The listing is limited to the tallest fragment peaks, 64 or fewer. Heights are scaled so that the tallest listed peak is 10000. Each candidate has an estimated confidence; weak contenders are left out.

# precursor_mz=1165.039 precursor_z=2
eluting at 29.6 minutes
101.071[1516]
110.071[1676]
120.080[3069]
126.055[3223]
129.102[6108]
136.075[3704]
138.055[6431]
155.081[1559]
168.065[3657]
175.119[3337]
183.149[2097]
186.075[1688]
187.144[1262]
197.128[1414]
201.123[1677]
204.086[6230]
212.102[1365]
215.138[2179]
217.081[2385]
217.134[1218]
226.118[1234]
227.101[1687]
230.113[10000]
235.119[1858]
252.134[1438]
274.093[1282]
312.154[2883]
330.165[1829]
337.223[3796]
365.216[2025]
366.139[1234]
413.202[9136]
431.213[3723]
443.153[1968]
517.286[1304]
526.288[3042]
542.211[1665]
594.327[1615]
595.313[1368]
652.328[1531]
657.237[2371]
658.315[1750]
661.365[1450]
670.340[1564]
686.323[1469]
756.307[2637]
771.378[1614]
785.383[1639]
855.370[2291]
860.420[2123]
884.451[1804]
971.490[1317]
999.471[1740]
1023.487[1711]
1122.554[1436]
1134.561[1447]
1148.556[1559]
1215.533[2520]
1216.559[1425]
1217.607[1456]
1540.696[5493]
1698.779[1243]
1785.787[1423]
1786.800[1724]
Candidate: DTLTISGTPEVTC[Carbamidomethyl]VVVDVGHDD (90%)
Formula: C97H157N25O39S | Matched intensity: 33% | Backbone bonds with an ion: 12 of 21 | Measured neutral mass: 2328.063 Da
Identified fragments:
101.071[1516] [n/a]
110.071[1676] [imm. H]
120.080[3069] [n/a]
126.055[3223] [n/a]
129.102[6108] [n/a]
136.075[3704] [n/a]
138.055[6431] [n/a]
155.081[1559] [n/a]
168.065[3657] [n/a]
175.119[3337] [n/a]
183.149[2097] [n/a]
186.075[1688] [n/a]
187.144[1262] [n/a]
197.128[1414] [n/a]
201.123[1677] [n/a]
204.086[6230] [n/a]
212.102[1365] [n/a]
215.138[2179] [n/a]
217.081[2385] [b2]
217.134[1218] [n/a]
226.118[1234] [n/a]
227.101[1687] [n/a]
230.113[10000] [n/a]
235.119[1858] [n/a]
252.134[1438] [n/a]
274.093[1282] [n/a]
312.154[2883] [b3-H2O]
330.165[1829] [b3]
337.223[3796] [n/a]
365.216[2025] [n/a]
366.139[1234] [n/a]
413.202[9136] [b4-H2O]
431.213[3723] [b4]
443.153[1968] [y4]
517.286[1304] [n/a]
526.288[3042] [b5-H2O]
542.211[1665] [y5]
594.327[1615] [n/a]
595.313[1368] [n/a]
652.328[1531] [n/a]
657.237[2371] [y6]
658.315[1750] [n/a]
661.365[1450] [n/a]
670.340[1564] [b7-H2O]
686.323[1469] [n/a]
756.307[2637] [y7]
771.378[1614] [b8-H2O]
785.383[1639] [n/a]
855.370[2291] [y8]
860.420[2123] [n/a]
884.451[1804] [n/a]
971.490[1317] [n/a]
999.471[1740] [n/a]
1023.487[1711] [n/a]
1122.554[1436] [n/a]
1134.561[1447] [n/a]
1148.556[1559] [n/a]
1215.533[2520] [y11]
1216.559[1425] [n/a]
1217.607[1456] [n/a]
1540.696[5493] [y14]
1698.779[1243] [y16]
1785.787[1423] [y17]
1786.800[1724] [y17+i]

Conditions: Proteins were digested with trypsin. Recorded on Orbitrap Exploris 480.